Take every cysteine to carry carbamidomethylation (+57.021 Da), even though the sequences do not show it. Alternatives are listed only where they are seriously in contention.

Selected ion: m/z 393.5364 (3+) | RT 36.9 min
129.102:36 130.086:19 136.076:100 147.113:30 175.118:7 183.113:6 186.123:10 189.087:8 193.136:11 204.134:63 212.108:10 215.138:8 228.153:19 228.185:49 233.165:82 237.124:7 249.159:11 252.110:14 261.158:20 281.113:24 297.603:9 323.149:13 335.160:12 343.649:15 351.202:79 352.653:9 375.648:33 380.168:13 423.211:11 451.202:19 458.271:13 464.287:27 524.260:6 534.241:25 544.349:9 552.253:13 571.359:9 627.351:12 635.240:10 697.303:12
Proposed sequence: GGHAGATYIFGK, 0.99
PTMs: none
Elemental formula: C54H79N15O15
Theoretical neutral mass: 1177.5880 Da
Error: -0.5 ppm
Intensity explained: 68%
Organism: Homo sapiens
Order taken from the database: G1-H3
Matched peaks: y1+ (147.113), y2+ (204.134), y3+ (351.202), y4+ (464.287), y5+ (627.351), b3+ (252.110), b4+ (323.149), b5+ (380.168), b6+ (451.202), b7+ (552.253), y1-H2O+ (129.102), y1-NH3+ (130.086), y2-H2O+ (186.123), b7-H2O+ (534.241), b8-H2O+ (697.303), a6+ (423.211), a7+ (524.260), int. IF-CO (233.165), int. IF (261.158), Imm-Y (136.076)

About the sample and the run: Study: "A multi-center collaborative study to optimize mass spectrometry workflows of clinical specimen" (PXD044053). Sampled organism(s): Homo sapiens. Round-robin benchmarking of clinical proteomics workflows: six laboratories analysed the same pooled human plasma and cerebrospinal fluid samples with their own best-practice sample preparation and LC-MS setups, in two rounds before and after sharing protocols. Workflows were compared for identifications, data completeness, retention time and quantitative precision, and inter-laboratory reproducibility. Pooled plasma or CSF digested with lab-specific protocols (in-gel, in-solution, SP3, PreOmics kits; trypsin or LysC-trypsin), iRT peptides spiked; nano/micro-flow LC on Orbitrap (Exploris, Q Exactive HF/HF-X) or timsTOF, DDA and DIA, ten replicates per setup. Digested with trypsin. Fragmentation = HCD.